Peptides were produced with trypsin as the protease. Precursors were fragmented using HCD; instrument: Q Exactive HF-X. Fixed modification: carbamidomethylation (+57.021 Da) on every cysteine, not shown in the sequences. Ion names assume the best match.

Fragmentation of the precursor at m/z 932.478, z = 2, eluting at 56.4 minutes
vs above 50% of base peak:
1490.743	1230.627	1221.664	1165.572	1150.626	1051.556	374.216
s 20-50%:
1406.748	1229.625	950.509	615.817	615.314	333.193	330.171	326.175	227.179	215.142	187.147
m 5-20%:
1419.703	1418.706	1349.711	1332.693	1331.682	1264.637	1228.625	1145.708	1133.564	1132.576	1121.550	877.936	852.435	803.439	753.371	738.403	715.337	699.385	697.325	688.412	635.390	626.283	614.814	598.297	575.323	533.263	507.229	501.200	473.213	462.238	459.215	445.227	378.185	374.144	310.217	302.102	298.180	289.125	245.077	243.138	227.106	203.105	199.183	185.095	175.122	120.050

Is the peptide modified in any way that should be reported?
Yes (oxidation on M3).

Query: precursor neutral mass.
It is 1862.941 Da, since (m/z − 1.00728) × 2 gives that value.

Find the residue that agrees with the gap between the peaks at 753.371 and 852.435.
Gap 99.064: valine (V), residue mass 99.068.

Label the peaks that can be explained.
| m/z | ion |
|---|---|
| 199.183 | a(2) |
| 227.179 | b(2) |
| 298.180 | int. VPT |
| 310.217 | b(3)-CH4SO |
| 326.175 | int. PEV |
| 374.144 | int. M(ox)PE |
| 374.216 | b(3) |
| 378.185 | y(3) |
| 473.213 | int. M(ox)PEV |
| 507.229 | y(4) |
| 635.390 | b(6)-CH4SO |
| 699.385 | b(6) |
| 753.371 | y(6) |
| 852.435 | y(7) |
| 1165.572 | y(10) |
| 1264.637 | y(11) |
| 1490.743 | y(13) |

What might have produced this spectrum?
LLM(ox)PEVPTDVFVEACK
Assignment confidence: firm, 99%
Lower-ranked matches: none

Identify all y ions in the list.
y3, y4, y6, y7, y10, y11 and y13.